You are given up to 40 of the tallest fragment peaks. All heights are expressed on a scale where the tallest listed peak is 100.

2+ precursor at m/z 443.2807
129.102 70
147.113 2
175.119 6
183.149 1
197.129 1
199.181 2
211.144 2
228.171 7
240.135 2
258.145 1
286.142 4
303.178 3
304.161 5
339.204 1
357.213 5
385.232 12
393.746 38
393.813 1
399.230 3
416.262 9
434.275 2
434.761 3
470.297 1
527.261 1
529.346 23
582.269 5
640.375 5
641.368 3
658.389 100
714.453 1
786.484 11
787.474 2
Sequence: VKELLQR (prob. 0.99)
Modifications: none; Chemical formula: C39H72N12O11; Error: +2.8 ppm; Intensity explained: 69%; Cleavages seen: 6 of 6; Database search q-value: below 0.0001; Source protein: ATP synthase subunit beta (atpD, F0RER9); Taxon: Cellulophaga lytica; Observed mass: 884.547 Da
Identified fragments:
129.102 70 unknown
147.113 2 unknown
175.119 6 y1
183.149 1 unknown
197.129 1 unknown
199.181 2 unknown
211.144 2 b2-NH3
228.171 7 b2
240.135 2 KE-H2O internal
258.145 1 KE internal
286.142 4 unknown
303.178 3 y2
304.161 5 unknown
339.204 1 b3-H2O
357.213 5 b3
385.232 12 y6-NH3++
393.746 38 y6++
393.813 1 unknown
399.230 3 unknown
416.262 9 y3
434.275 2 p-H2O++
434.761 3 unknown
470.297 1 b4
527.261 1 unknown
529.346 23 y4
582.269 5 unknown
640.375 5 y5-H2O
641.368 3 y5-NH3
658.389 100 y5
714.453 1 unknown
786.484 11 y6
787.474 2 unknown

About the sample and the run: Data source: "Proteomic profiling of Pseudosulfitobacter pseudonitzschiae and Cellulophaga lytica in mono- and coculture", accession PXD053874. The study covers Cellulophaga lytica and Pseudosulfitobacter pseudonitzschiae. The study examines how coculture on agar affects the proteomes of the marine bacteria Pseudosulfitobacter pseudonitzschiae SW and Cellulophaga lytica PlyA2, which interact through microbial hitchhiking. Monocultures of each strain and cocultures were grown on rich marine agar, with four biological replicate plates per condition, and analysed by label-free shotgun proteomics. Digested with trypsin. These are HCD spectra acquired on Orbitrap Exploris 480.